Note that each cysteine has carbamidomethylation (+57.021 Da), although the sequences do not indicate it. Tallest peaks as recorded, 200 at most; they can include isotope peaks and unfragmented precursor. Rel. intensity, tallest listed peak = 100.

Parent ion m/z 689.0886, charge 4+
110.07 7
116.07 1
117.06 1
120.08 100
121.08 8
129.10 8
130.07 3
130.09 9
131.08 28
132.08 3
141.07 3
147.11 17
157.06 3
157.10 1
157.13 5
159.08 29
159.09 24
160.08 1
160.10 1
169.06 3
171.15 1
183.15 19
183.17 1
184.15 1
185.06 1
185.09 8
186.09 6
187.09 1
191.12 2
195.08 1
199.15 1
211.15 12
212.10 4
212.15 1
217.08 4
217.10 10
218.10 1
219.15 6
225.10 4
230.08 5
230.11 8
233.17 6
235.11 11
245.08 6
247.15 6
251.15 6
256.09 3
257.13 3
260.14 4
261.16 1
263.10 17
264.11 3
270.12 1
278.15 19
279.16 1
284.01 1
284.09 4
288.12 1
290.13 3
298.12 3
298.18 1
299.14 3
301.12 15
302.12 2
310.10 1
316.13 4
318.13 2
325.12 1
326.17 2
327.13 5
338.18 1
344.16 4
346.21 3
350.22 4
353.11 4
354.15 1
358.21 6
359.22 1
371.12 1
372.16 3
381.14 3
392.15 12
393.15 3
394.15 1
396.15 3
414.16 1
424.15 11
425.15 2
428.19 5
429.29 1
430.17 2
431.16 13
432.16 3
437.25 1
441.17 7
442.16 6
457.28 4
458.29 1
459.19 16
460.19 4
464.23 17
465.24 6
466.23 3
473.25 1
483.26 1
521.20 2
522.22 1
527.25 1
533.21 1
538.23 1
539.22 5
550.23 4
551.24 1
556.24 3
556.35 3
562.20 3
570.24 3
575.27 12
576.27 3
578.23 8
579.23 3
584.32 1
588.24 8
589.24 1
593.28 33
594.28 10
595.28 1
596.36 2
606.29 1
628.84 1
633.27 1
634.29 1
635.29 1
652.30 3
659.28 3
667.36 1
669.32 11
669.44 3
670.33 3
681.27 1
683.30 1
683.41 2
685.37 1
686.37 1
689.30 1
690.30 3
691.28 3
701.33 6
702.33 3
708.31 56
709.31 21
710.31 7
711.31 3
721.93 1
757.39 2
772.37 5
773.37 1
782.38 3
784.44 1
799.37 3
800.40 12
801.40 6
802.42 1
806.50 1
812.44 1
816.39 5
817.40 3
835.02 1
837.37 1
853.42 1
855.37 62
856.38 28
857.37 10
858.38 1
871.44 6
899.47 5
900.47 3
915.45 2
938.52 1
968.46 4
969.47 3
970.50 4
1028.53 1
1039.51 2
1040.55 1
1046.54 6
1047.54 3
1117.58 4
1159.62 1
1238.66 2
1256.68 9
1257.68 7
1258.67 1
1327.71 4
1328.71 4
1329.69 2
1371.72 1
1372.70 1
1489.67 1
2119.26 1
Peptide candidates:
* SAANDPIFVVLHSFTDAIFDEWMK 99%
PTMs: none
Theoretical neutral mass: 2752.3207 Da
Intensity explained: 77%
Taxon: Homo sapiens
Observed mass: 2752.325 Da
Order not fixed by the main ion series: S1-A2, V9-H12, S13-A17
Peaks accounted for: 110.07 imm H, 120.08 imm F, 121.08 imm F+i, 129.10 y1-H2O, 130.09 y1-NH3, 131.08 a2, 141.07 b2-H2O, 147.11 y1, 159.08 b2, 159.09 imm W, 160.08 b2+i, 160.10 imm W+i, 171.15 internal VV-CO, 183.15 internal PI-CO, 184.15 internal PI-CO+i, 186.09 internal AN, 187.09 internal AN+i, 199.15 internal VV, 211.15 internal PI, 212.10 b3-H2O, 212.15 internal PI+i, 217.08 internal TD, 217.10 internal SF-H2O, 218.10 internal SF-H2O+i, 219.15 internal FV-CO, 225.10 internal HS, 230.08 internal ND, 230.11 b3, 233.17 internal IF-CO, 235.11 internal SF, 245.08 internal DE, 247.15 internal FV, 251.15 internal LH, 257.13 internal AAN, 260.14 y2-H2O, 261.16 internal IF, 263.10 internal FD, 264.11 internal FD+i, 278.15 y2, 279.16 y2+i, 288.12 internal TDA, 290.13 internal WM-CO, 298.12 internal EW-H2O, 301.12 internal AND, 302.12 internal AND+i, 316.13 internal EW, 318.13 internal WM, 326.17 internal DPI, 327.13 b4-NH3, 338.18 internal LHS, 344.16 b4, 346.21 internal FVV, 350.22 internal VLH, 358.21 internal PIF, 359.22 internal PIF+i, 392.15 internal FDE, 393.15 internal FDE+i, 428.19 y6(2+), 431.16 internal DEW, 432.16 internal DEW+i, 437.25 internal VLHS, 441.17 b5-H2O, 442.16 b5-NH3, 457.28 internal PIFV, 458.29 internal PIFV+i, 459.19 b5, 460.19 b5+i, 464.23 y3, 465.24 y3+i, 538.23 b6-H2O, 539.22 b6-NH3, 556.24 b6, 562.20 internal DEWM, 575.27 y4-H2O, 576.27 y4-H2O+i, 578.23 internal FDEW, 579.23 internal FDEW+i, 593.28 y4, 594.28 y4+i, 652.30 b7-NH3, 669.32 b7, 669.44 internal PIFVVL, 670.33 b7+i, 691.28 y5-NH3, 708.31 y5, 709.31 y5+i, 710.31 y5+2i, 711.31 y5+3i, 816.39 b8, 817.40 b8+i, 837.37 y6-H2O, 855.37 y6, 856.38 y6+i, 857.37 y6+2i, 858.38 y6+3i, 968.46 y7, 969.47 y7+i, 1489.67 y12

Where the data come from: The sample was obtained from Homo sapiens. Note that fragmentation was by HCD.